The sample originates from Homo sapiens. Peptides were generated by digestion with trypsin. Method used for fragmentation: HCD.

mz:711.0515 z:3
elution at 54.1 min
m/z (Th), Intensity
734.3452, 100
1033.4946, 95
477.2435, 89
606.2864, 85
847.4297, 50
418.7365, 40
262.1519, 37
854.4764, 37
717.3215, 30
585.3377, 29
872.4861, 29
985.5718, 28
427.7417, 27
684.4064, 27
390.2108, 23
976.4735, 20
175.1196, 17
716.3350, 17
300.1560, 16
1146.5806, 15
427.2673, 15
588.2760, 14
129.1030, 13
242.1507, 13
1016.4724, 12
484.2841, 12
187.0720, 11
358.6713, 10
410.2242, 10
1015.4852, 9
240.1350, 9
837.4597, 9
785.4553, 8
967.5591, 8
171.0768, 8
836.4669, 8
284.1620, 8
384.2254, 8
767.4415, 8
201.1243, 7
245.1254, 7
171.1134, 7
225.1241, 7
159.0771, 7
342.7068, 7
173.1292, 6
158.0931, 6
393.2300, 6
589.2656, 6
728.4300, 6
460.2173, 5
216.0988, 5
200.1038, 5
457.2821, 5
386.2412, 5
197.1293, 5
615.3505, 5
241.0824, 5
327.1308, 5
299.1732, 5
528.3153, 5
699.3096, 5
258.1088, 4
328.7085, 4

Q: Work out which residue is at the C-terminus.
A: R = arginine.

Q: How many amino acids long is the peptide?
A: Number of residues: 20.

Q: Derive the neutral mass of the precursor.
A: Neutral mass = 3 × (m/z − 1.00728) = 2130.133 Da.

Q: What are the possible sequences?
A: {"ASVKAQVTSLLGELQESQSR": 0.99}

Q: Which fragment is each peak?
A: y1-NH3 (158.0931); b2 (159.0771); internal LG (171.1134); internal VT-CO (173.1292); y1 (175.1196); internal GE (187.0720); internal AQ (200.1038); internal VT (201.1243); internal SQ (216.0988); b3-H2O (240.1350); internal LQ (242.1507); y2-NH3 (245.1254); internal QE (258.1088); y2 (262.1519); internal AQV (299.1732); internal LGE (300.1560); b7 2+ (342.7068); y6-H2O 2+ (358.6713); b8-H2O 2+ (384.2254); b4 (386.2412); y3 (390.2108); b8 2+ (393.2300); internal VKAQ (427.2673); b9-H2O 2+ (427.7417); b5 (457.2821); y4-NH3 (460.2173); y4 (477.2435); b10-H2O 2+ (484.2841); b6 (585.3377); y5-H2O (588.2760); y5-NH3 (589.2656); y5 (606.2864); b7 (684.4064); y6-H2O (716.3350); y6-NH3 (717.3215); y6 (734.3452); b8-H2O (767.4415); b8 (785.4553); y7 (847.4297); b9-H2O (854.4764); b9 (872.4861); b10-H2O (967.5591); y8 (976.4735); b10 (985.5718); y9-H2O (1015.4852); y9-NH3 (1016.4724); y9 (1033.4946); y10 (1146.5806)

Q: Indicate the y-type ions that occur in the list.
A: y1, y2, y3, y4, y5, y6, y7, y8, y9 and y10.